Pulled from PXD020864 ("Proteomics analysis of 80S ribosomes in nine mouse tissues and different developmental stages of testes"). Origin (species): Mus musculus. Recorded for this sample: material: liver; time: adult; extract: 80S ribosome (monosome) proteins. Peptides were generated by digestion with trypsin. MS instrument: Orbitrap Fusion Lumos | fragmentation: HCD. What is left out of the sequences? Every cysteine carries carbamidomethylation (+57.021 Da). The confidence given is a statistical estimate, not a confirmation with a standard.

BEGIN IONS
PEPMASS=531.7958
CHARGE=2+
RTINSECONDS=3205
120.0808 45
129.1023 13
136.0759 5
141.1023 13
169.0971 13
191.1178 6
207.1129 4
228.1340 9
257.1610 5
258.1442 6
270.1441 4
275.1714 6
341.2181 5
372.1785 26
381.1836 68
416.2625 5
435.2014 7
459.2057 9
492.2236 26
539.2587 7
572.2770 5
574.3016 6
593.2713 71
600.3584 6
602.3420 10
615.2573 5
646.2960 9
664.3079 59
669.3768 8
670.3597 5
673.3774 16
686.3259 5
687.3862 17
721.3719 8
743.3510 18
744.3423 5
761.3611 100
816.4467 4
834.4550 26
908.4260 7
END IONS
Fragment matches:
416.2625  y4
602.3420  y5
673.3774  y6
191.1178  a2
120.0808  F immonium
Matches: {"AFK[+43.0058]AWAVAR": 0.25, "[+43.0058]-AFKAWAVAR": 0.15}
Too few site-determining ions to place the modification firmly.